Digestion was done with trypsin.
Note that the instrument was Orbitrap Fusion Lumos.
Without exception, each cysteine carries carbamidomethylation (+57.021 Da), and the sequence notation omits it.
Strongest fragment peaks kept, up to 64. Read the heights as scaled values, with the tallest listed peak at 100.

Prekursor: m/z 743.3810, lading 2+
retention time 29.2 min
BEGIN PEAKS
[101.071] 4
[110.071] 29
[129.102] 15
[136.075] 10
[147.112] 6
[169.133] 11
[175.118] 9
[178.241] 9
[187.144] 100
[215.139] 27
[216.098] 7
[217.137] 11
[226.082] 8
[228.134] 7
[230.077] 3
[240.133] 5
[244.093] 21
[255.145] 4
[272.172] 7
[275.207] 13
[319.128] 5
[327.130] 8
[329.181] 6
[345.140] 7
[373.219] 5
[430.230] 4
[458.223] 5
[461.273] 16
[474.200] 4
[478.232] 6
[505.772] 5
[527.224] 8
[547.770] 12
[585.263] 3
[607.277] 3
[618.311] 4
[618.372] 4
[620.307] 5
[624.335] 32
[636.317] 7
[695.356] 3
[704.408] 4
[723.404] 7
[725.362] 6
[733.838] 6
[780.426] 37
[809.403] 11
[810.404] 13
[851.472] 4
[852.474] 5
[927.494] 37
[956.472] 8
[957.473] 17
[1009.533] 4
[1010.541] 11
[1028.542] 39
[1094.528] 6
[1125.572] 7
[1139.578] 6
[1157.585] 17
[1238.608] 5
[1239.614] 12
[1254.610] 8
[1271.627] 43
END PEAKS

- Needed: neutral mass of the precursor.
  1484.747 Da, obtained as 2 × (m/z − 1.00728).

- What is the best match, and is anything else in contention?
  TLNETFGVYGEKK [0.99]

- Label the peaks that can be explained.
  129.102	y1-H2O
136.075	imm Y
147.112	y1
187.144	a2
215.139	b2
216.098	int NE-CO
226.082	int NE-H2O
228.134	int LN
244.093	int NE
275.207	y2
327.130	int NET-H2O
329.181	b3
345.140	int NET
430.230	a4
458.223	b4
461.273	y4
478.232	int YGEK
505.772	y9-H2O(2+)
624.335	y5
636.317	y11(2+)
723.404	y6
780.426	y7
927.494	y8
1010.541	y9-H2O
1028.542	y9
1139.578	y10-H2O
1157.585	y10
1254.610	y11-NH3
1271.627	y11
Likely co-fragmented peptide: LMNDGTFSNLSKR [z=2] - y1 175.118, b4 474.200, y6 704.408, y7 851.472, y11 1238.608